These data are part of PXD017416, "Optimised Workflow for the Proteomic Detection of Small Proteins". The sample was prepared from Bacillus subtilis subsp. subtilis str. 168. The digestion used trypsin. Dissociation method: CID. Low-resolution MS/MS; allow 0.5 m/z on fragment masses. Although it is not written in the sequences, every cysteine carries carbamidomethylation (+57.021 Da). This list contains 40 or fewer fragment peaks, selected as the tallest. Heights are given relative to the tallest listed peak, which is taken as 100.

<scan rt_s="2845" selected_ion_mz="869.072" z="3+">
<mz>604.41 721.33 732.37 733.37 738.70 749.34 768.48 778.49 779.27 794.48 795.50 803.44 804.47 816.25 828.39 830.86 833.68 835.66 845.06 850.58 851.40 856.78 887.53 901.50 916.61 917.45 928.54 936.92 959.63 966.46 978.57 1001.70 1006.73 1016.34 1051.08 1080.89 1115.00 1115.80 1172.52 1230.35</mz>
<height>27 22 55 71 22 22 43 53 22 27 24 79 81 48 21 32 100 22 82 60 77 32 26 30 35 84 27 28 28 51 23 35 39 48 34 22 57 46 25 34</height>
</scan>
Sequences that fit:
#1 WFVKPNDEVDEDDVLAEVQN[+0.9840]DK [leaning, 80%]
#2 WFVKPNDEVDEDDVLAEVQ[+0.9840]NDK [doubtful, 15%]
Protein match: Dihydrolipoyllysine-residue acetyltransferase component of pyruvate dehydrogenase complex (pdhC, P21883)
Location: 22-43
Measured neutral mass: 2604.194 Da
Fragment ions for the first candidate:
y_5 604.41
y_6 733.37
y_7 804.47
b_14^2 845.06
b_7 887.53
b_15^2 901.50
y_8 917.45
b_16^2 936.92
b_17^2 1001.70
y_9 or b_8 1016.34
b_18^2 1051.08
b_19^2 1115.00
b_20^2 1172.52
b_21^2 or b_10 1230.35